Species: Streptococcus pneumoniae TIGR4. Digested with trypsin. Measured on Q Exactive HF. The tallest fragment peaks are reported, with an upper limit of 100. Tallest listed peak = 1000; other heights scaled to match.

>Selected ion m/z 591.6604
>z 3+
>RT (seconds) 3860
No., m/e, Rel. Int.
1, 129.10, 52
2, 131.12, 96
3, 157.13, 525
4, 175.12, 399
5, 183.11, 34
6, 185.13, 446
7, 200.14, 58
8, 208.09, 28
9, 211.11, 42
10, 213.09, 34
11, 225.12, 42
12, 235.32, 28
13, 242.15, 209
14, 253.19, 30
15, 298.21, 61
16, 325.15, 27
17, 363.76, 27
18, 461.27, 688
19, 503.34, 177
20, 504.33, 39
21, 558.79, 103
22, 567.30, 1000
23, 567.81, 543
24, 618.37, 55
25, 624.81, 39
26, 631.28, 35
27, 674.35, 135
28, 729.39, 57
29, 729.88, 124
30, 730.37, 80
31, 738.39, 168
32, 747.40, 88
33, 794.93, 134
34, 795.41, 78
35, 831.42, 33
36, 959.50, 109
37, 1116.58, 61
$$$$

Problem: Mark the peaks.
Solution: y1 175.12 | y4 503.34 | y5 618.37 | y7 2+ 461.27 | y9 2+ 567.30 | y10 2+ 624.81 | y11 2+ 674.35 | y12 2+ 738.39 | y13 2+ 794.93 | b2 185.13 | b3 298.21 | y3-NH3 2+ 200.14 | y9-NH3 1116.58 | y9-NH3 2+ 558.79 | y12-H2O 2+ 729.39 | y12-NH3 2+ 729.88 | a2 157.13 | int DP 213.09 | int LQ 242.15

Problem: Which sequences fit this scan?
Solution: ALLQVDPDFRDSLKR (confidence 0.99)

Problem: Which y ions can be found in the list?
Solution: y1, y4, y5, y7, y9, y10, y11, y12 and y13.

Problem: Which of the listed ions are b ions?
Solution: b2 and b3.